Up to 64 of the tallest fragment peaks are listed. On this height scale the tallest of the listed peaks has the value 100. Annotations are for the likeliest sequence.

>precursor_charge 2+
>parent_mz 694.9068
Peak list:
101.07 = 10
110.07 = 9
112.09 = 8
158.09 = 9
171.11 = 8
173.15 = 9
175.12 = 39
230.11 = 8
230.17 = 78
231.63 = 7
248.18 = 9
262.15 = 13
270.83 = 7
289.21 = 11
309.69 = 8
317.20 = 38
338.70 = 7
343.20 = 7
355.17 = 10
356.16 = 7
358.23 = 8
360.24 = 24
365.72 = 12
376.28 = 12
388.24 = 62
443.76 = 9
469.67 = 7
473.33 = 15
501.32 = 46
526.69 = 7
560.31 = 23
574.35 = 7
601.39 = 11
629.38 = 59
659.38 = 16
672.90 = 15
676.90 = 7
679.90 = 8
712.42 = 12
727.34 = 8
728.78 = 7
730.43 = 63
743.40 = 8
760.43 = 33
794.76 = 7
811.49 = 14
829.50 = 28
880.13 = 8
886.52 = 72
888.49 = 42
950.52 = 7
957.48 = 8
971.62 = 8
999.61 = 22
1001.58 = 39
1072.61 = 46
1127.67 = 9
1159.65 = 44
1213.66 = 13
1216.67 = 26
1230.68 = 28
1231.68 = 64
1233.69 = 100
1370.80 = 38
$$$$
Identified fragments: 101.07 imm(Q); 112.09 imm(R-NH3); 158.09 y1-NH3; 171.11 internal GL; 175.12 y1; 230.11 internal QT; 230.17 whole tag; 262.15 y2; 289.21 a1; 317.20 b1; 343.20 internal IQT; 360.24 a2; 388.24 b2; 473.33 a3; 501.32 b3; 560.31 y5; 601.39 a4; 629.38 b4; 659.38 y6; 712.42 b5-H2O; 730.43 b5; 743.40 y7-NH3; 760.43 y7; 811.49 b6-H2O; 829.50 b6; 886.52 b7; 888.49 y8; 971.62 a8; 999.61 b8; 1001.58 y9; 1072.61 y10; 1127.67 b9
Peptide call: [TMT6plex]-SAIQTVGLQSR
Confidence in the match: very high
Modifications: a TMT 6/10/11-plex tag on the N-terminus
From protein: Very-long-chain 3-oxoacyl-CoA reductase (HSD17B12, A0A8C0MDV5)
Position in protein: 258-268
Taxon: Canis lupus
Measured neutral mass: 1387.799 Da
Order not shown by the fragments: none

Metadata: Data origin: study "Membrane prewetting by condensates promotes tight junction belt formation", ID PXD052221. This sample is of Canis lupus familiaris origin. Conditions of this sample: strain: MDCK-II. The proteins were cleaved with trypsin. What were the spectra measured on? Orbitrap Fusion Lumos.